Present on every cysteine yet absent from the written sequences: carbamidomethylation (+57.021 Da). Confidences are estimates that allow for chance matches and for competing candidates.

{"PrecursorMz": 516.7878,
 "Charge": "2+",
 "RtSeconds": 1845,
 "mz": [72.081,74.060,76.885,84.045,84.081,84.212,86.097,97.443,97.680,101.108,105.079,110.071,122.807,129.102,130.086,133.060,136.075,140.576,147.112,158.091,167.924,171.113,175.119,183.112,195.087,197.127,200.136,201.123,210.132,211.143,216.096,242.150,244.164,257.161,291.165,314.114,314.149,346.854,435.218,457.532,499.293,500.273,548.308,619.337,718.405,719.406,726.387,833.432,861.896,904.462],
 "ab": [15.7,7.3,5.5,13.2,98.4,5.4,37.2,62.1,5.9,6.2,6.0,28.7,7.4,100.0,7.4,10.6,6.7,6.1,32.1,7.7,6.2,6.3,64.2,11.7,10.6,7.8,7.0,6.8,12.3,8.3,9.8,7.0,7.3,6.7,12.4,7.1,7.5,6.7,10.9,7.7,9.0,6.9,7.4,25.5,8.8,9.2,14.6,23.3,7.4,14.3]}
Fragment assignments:
* 147.11 = y1 +K
* 291.17 = y3 +SG
* 435.22 = y5 +GS
* 619.34 = y7 +AL
* 718.41 = y8 +V
* 833.43 = y9 +D
* 904.46 = y10 +A
* 200.14 = b2 +KA
* 129.10 = y1-H2O
* 130.09 = y1-NH3
* 183.11 = b2-NH3
* 101.11 = a1
* 242.15 = int(ALG)
* 72.08 = V immonium
* 84.08 = K-NH3 immonium
* 86.10 = L/I immonium
Match: KADVALGSSGK
Conf.: 99%
Elemental formula: C43H77N13O16
Theoretical neutral mass: 1031.5611 Da
Cleavages seen: 7 of 10
Protein: Microtubule cross-linking factor 2 (Mtcl2, E1U8D0)
Species: Mus musculus
Precursor neutral mass: 1031.561 Da

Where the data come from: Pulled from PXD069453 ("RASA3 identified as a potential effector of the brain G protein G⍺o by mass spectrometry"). Organism: Mus musculus. Conditions of this sample: material: whole brain lysate immunoprecipitate; treatment: control IgG IP; extract: gel plug in-gel tryptic digest. Digestion was done with trypsin. Acquired on Q Exactive Plus with HCD.